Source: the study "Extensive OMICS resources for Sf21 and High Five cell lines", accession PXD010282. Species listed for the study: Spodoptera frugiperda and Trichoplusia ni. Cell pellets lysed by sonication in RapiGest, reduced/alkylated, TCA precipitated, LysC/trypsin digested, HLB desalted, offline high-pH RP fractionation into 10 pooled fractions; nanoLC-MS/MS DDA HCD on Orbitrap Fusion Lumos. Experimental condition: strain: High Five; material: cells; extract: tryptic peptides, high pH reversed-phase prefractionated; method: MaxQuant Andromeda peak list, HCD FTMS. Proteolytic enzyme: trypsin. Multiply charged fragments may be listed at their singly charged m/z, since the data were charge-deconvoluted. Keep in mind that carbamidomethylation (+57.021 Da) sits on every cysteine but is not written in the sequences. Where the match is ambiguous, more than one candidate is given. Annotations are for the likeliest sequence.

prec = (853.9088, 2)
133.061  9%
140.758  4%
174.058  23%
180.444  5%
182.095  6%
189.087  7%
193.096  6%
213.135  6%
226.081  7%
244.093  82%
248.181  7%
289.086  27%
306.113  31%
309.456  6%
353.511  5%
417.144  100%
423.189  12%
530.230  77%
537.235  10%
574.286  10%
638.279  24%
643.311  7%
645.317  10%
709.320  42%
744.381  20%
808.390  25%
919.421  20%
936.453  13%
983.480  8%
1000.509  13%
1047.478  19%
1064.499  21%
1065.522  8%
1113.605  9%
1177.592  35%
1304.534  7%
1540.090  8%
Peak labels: 174.06 -> b1, 244.09 -> int DQ, 289.09 -> b2, 417.14 -> b3, 423.19 -> y3, 530.23 -> b4, 537.24 -> y4, 574.29 -> y5-CH4SO, 638.28 -> y5, 643.31 -> b5, 645.32 -> y6-CH4SO, 709.32 -> y6, 808.39 -> y7, 919.42 -> y8-NH3, 936.45 -> y8, 1000.51 -> y9-CH4SO, 1047.48 -> y9-NH3, 1064.50 -> y9, 1177.59 -> y10
First choice: [+42.0106]-MDQLLQQVATNM[+15.9949]EK
Chance of being right: 0.99
Other candidates: -
Elemental formula: C70H119N19O26S2
Calculated monoisotopic mass: 1705.8015 Da
Error: +0.9 ppm
Bond coverage: 11 of 13
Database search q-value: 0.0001
Source protein: Thioredoxin domain-containing protein 9 (LOC113491665, A0A7E5V8D0)
Taxon: Trichoplusia ni
Neutral mass: 1705.803 Da